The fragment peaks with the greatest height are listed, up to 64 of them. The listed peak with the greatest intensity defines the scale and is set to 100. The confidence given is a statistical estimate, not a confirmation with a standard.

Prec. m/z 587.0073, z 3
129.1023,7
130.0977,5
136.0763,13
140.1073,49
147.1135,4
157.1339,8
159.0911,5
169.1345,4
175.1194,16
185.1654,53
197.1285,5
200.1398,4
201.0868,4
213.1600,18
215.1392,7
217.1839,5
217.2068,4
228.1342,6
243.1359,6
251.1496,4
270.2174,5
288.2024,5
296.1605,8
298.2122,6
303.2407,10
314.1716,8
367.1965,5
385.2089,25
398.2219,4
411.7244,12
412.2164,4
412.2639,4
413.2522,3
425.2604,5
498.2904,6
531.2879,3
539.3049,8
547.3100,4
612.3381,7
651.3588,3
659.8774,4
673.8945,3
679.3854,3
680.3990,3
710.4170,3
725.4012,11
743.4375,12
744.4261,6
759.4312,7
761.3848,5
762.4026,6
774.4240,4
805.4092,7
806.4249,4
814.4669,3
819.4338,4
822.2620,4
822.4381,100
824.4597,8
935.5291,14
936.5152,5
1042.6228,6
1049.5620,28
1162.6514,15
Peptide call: LVAEK[Propionyl]LNIPWNHIR 90%
PTMs: propionylation on K5 | Intensity explained: 59% | Cleavages seen: 10 of 13 | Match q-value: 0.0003 | Taxon: Homo sapiens | Measured neutral mass: 1758.000 Da | Order not shown by the fragments: L1-V2, A3-E4, P9-W10
Peak identities: 175.12 y1, 288.20 y2, 425.26 y3, 539.30 y4, 822.44 y6, 411.72 y6++, 935.53 y7, 1049.56 y8, 1162.65 y9, 673.89 y10++, 213.16 b2, 805.41 y6-NH3, 814.47 y13-H2O++, 185.17 a2, 200.14 internal LN-CO, 201.09 internal AE, 228.13 internal LN, 251.15 internal HI, 270.22 internal K[Propionyl]L-CO, 296.16 internal EK[Propionyl]-H2O, 298.21 internal K[Propionyl]L, 314.17 internal EK[Propionyl], 367.20 internal AEK[Propionyl]-H2O, 385.21 internal AEK[Propionyl], 498.29 internal AEK[Propionyl]L, 159.09 imm(W)

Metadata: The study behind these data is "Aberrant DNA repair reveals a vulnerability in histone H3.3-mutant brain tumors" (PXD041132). The sample was taken from Homo sapiens. Conditions of this sample: strain: U2OS; material: cells (histone gel bands from total extract). Enzymatic digestion was performed using trypsin. How were the spectra acquired? On Q Exactive HF, using HCD.